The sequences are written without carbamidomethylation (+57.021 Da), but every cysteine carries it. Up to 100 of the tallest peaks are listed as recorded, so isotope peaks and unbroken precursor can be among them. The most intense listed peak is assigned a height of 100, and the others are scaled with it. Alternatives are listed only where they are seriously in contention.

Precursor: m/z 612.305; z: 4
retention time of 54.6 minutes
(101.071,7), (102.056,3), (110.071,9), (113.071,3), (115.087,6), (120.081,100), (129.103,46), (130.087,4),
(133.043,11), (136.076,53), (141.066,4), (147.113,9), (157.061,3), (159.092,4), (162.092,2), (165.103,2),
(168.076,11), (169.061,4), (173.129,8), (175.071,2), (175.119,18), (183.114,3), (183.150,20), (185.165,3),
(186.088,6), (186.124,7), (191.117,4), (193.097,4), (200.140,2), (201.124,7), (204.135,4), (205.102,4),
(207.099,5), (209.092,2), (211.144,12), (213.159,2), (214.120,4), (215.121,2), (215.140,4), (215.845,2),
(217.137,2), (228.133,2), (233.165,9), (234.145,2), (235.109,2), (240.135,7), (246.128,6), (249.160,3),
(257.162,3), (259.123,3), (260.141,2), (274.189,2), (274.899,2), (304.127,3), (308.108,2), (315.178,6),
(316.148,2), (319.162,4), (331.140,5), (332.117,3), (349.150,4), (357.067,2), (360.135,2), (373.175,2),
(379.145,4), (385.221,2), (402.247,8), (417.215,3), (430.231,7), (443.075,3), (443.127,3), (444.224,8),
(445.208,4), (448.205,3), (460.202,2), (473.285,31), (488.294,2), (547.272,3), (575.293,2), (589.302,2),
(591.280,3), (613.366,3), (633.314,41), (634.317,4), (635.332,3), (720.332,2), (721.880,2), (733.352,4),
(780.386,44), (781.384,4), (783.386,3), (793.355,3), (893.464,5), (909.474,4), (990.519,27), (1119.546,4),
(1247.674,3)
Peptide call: QGYLFSDEKMKEPLFCAQVR, almost certain, 99%
Modifications: only the fixed ones; Chemical formula: C109H168N28O32S2; Theoretical neutral mass: 2445.1821 Da; Share of listed intensity explained: 64%; Observed mass: 2445.191 Da; Residues whose order the peaks leave open: Q1-G2, L4-M10, K11-E12
Peak identities: 101.071 -> a1, 102.056 -> immonium E, 120.081 -> immonium F, 133.043 -> immonium C(cam), 136.076 -> immonium Y, 168.076 -> b2-H2O, 169.061 -> b2-NH3, 175.119 -> y1, 183.150 -> int. PL-CO, 186.088 -> b2, 200.140 -> int. QV-CO, 211.144 -> int. PL, 228.133 -> int. QV, 235.109 -> int. FS, 257.162 -> y2-NH3, 260.141 -> int. KM, 274.189 -> y2, 308.108 -> int. FC, 331.140 -> b3-H2O, 349.150 -> b3, 360.135 -> int. CAQ, 373.175 -> int. DEK, 379.145 -> int. FCA, 385.221 -> y3-NH3, 402.247 -> y3, 444.224 -> b4-H2O, 445.208 -> b4-NH3, 460.202 -> int. SDEK, 473.285 -> y4, 633.314 -> y5, 634.317 -> y5+i, 720.332 -> b12-NH3(2+), 780.386 -> y6, 781.384 -> y6+i, 793.355 -> b7-H2O, 893.464 -> y7, 990.519 -> y8, 1247.674 -> y10

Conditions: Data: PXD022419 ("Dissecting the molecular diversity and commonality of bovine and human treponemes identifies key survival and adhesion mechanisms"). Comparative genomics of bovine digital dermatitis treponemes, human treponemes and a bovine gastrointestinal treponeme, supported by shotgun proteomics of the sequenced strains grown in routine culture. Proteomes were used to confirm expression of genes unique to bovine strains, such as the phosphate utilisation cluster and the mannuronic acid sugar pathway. The sample: material: cell pellet. Enzymatic digestion was performed using trypsin. The mass spectrometer used for acquisition was Q Exactive.